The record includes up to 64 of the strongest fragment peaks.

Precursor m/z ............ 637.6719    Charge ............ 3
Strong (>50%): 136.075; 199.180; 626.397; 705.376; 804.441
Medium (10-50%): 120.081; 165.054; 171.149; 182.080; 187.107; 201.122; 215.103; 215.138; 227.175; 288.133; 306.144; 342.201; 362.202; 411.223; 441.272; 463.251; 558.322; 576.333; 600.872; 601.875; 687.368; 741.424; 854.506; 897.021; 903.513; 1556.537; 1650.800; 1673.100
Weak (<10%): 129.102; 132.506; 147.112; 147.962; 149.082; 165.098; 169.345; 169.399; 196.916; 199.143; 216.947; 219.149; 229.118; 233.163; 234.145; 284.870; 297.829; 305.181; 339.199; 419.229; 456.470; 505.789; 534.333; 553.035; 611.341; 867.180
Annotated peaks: y1-18 at 129.102, imm. Y at 136.075, y1 at 147.112, VV-28 internal at 171.149, DV-28 internal at 187.107, VV internal at 199.143, a2 at 199.180, VT internal at 201.122, DV internal at 215.103, LT internal at 215.138, b2 at 227.175, ID internal at 229.118, y2 at 234.145, y3 at 305.181, b3 at 342.201, y4 at 362.202, b4 at 441.272, y5 at 463.251, y6-18 at 558.322, y6 at 576.333, y7-18 at 687.368, y7 at 705.376, y8 at 804.441, y9 at 903.513
Assignment: IIDVTDTSYVVELTGASK
Match probability: 99%
Not ruled out: none close
Molecular formula: C84H139N19O31 | Calculated mass: 1909.9884 Da | Share of listed intensity explained: 56% | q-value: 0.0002 | Neutral mass: 1909.994 Da

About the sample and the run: Material from Candidatus Thiodictyon syntrophicum str. Cad16 was analysed. Cell pellets lysed in sodium deoxycholate, sonicated, digested with iST kit; nanoLC C18 column, Q Exactive DDA, label-free quantification with MaxQuant. Recorded for this sample: strain: Cad16T; genome: GCA_002813775.1; material: cells from in situ dialysis bag culture; medium: autotrophic Pfennig's medium II; setting: Lake Cadagno chemocline, in situ. Proteins were proteolysed with trypsin. Spectra were acquired by HCD fragmentation; the instrument was Q Exactive.